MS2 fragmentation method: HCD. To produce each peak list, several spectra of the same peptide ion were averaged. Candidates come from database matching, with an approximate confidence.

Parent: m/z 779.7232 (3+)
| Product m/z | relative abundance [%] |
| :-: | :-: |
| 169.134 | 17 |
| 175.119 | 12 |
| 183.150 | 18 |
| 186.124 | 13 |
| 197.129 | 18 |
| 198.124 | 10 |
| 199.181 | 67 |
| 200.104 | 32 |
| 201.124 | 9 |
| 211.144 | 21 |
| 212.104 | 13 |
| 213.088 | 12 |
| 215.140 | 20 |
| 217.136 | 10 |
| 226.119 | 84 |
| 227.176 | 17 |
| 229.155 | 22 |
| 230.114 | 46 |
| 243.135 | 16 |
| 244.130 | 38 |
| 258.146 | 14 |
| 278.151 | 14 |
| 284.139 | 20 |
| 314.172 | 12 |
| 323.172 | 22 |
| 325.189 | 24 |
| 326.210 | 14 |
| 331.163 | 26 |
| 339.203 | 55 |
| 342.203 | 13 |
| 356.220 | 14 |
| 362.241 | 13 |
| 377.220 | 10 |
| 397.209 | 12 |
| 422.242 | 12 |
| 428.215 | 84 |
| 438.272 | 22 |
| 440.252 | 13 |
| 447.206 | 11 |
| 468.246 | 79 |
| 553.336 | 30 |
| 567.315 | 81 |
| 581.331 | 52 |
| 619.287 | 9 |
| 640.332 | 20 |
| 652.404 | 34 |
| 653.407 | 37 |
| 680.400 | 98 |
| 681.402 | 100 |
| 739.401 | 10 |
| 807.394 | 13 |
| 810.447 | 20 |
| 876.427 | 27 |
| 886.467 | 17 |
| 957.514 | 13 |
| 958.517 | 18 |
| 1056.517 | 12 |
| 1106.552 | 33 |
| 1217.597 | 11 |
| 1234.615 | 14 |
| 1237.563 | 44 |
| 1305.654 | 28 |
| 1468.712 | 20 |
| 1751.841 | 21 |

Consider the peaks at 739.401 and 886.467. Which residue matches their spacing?
The observed gap, 147.066, agrees with the residue mass of phenylalanine (F), 147.068.

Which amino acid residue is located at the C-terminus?
The residue is lysine (K).

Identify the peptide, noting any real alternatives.
- IIGNSTPWYAQGYFVYDSKK: 99%

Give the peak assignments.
{"199.181": "a2", "227.176": "b2", "331.163": "int. DSK", "362.241": "y3", "447.206": "int. PWY", "468.246": "b5-NH3", "640.332": "y5", "739.401": "y6", "876.427": "y14++", "886.467": "y7", "1106.552": "y9", "1217.597": "y10-NH3", "1234.615": "y10", "1305.654": "y11", "1468.712": "y12", "1751.841": "y14"}